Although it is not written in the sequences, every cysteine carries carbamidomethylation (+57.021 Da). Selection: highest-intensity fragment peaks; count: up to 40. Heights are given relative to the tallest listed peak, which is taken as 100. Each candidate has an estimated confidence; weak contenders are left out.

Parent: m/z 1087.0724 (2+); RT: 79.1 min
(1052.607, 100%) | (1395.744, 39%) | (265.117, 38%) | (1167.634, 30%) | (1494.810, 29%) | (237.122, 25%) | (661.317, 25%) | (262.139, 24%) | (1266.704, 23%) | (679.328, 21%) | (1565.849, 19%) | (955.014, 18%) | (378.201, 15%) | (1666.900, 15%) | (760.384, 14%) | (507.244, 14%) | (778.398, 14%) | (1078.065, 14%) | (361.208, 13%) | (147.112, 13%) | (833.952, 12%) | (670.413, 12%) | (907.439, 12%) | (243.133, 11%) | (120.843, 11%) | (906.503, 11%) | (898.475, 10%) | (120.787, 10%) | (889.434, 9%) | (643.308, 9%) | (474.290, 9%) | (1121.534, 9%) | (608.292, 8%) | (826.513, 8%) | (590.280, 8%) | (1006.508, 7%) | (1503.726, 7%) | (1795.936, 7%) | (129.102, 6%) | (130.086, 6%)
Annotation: y1 +K (147.11) | y2 +D (262.14) | y3 +V (361.21) | y4 +L (474.29) | y6 +PV (670.41) | y7 +R (826.51) | y9 +PE (1052.61) | y10 +D (1167.63) | y11 +V (1266.70) | y12 +E (1395.74) | y13 +V (1494.81) | y14 +A (1565.85) | y15 +T (1666.90) | y15++ (833.95) | y16 +E (1795.94) | y16++ (898.48) | y17++ +L (955.01) | b2 +TY (265.12) | b3 +L (378.20) | b4 +E (507.24) | b5 +T (608.29) | b6 +A (679.33) | b7 +V (778.40) | b8 +E (907.44) | b9 +V (1006.51) | b10 +D (1121.53) | b13 +PER (1503.73) | y1-H2O (129.10) | y1-NH3 (130.09) | b5-H2O (590.28) | b6-H2O (661.32) | b7-H2O (760.38) | b8-H2O (889.43) | a2 (237.12) | precursor-H2O++ (1078.07) | int. LE (243.13)
Peptide: TYLETAVEVDPERPVLVDK
Estimated confidence: 0.99
Modifications: none | Elemental formula: C97H157N23O33 | Explained intensity: 94% | Cleavages seen: 15 of 18 | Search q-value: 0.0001 | Stretches of unproven order: T1-Y2, P11-E12, P14-V15

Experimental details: Organism: Marchantia polymorpha. Sample details: run type: fraction series; material: thallus with rhizoids; pooled conditions: Tak-1, Tak-2, Mpfer-1, Mpmri-1; extract: strong cation exchange fractionation; fraction: SCX fraction 7. Digestion protease: trypsin. The fragmentation method was HCD, and the measurements were made on Q Exactive Plus.